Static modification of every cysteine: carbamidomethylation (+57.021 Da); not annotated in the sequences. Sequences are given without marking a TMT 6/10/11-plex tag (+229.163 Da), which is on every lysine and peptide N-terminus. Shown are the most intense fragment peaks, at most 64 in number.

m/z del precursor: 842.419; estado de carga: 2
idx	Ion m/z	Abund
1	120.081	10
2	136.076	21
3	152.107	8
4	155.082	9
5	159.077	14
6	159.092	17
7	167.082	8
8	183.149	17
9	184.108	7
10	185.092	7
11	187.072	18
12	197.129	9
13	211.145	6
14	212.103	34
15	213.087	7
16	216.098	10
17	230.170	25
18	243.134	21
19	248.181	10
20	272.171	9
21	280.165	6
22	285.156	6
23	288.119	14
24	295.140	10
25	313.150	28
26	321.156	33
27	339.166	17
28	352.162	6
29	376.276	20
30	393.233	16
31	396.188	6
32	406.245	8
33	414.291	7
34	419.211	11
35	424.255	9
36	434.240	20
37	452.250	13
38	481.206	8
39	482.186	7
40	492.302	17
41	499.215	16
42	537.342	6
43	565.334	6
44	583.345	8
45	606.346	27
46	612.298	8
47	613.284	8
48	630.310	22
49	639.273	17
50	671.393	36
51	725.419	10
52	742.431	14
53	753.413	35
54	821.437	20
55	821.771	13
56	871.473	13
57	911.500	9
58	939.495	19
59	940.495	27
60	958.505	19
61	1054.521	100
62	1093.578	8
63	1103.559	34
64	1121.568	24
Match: YVNFWDPNTGEL (confidence 0.99)
Mods: only the fixed ones
Molecular formula: C76[13C]4H111N16[15N]O23
Calculated monoisotopic mass: 1682.8143 Da
Bond coverage: 7 of 11
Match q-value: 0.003
Specificity: one end was not made by the enzyme
Order not shown by the fragments: P7-N8, T9-L12
Ions assigned:
y4	419.211
y6	630.310
b1	393.233
b2	492.302
b3	606.346
b4	753.413
b5	939.495
b6	1054.521
y2-H2O	243.134
y6-H2O	612.298
y6-NH3	613.284
a4	725.419
a5	911.500
internal-TGE	288.119
internal-PNT-H2O	295.140
internal-PNT	313.150
internal-PNTGE	499.215
imm. F	120.081
imm. Y	136.076
imm. W	159.092
tag ion	230.170

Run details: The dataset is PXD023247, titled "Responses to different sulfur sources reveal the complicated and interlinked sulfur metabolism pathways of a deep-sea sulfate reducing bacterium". Species of origin: Oceanidesulfovibrio marinus. Recorded for this sample: run type: fraction series; strain: CS1; material: cells. Proteolytic enzyme: trypsin. The measurements used Q Exactive Plus as the mass spectrometer and HCD for fragmentation.